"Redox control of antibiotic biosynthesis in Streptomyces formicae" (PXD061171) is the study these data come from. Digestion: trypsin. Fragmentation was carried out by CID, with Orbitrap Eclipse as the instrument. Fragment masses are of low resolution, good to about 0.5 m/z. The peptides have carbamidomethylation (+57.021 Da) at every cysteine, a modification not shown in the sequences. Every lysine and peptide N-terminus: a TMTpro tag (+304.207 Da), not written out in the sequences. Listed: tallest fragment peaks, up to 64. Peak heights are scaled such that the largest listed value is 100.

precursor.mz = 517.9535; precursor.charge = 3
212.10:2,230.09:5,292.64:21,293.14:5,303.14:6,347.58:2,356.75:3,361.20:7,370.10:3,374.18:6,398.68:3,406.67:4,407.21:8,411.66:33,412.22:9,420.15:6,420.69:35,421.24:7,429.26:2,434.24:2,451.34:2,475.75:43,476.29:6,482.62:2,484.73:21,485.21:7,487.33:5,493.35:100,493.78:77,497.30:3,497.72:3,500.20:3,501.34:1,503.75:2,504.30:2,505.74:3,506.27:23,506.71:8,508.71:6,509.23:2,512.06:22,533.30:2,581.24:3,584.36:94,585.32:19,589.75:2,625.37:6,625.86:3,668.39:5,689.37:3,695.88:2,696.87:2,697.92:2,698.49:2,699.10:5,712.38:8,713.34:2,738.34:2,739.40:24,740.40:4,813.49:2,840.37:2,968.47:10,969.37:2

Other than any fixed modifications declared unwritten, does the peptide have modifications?
No modifications to list.

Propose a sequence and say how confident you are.
EFSATQPLAGAR
Confidence: confident

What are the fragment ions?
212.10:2 unknown,230.09:5 unknown,292.64:21 y6++,293.14:5 unknown,303.14:6 y3+,347.58:2 unknown,356.75:3 y7++,361.20:7 unknown,370.10:3 unknown,374.18:6 y4+,398.68:3 unknown,406.67:4 unknown,407.21:8 y8++,411.66:33 unknown,412.22:9 unknown,420.15:6 unknown,420.69:35 b5++,421.24:7 unknown,429.26:2 unknown,434.24:2 b1+,451.34:2 unknown,475.75:43 b6-H2O++,476.29:6 unknown,482.62:2 unknown,484.73:21 b6++,485.21:7 unknown,487.33:5 y5+,493.35:100 unknown,493.78:77 unknown,497.30:3 unknown,497.72:3 unknown,500.20:3 unknown,501.34:1 unknown,503.75:2 unknown,504.30:2 unknown,505.74:3 unknown,506.27:23 unknown,506.71:8 unknown,508.71:6 unknown,509.23:2 unknown,512.06:22 precursor-H2O+++,533.30:2 unknown,581.24:3 unknown,584.36:94 y6+,585.32:19 y6+ isotope,589.75:2 b8++,625.37:6 b9++,625.86:3 unknown,668.39:5 b3+,689.37:3 b11++,695.88:2 unknown,696.87:2 unknown,697.92:2 unknown,698.49:2 unknown,699.10:5 unknown,712.38:8 y7+,713.34:2 y7+ isotope,738.34:2 unknown,739.40:24 b4+,740.40:4 b4+ isotope,813.49:2 y8+,840.37:2 b5+,968.47:10 b6+,969.37:2 b6+ isotope

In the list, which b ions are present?
b1, b3, b4, b5, b6, b8, b9 and b11.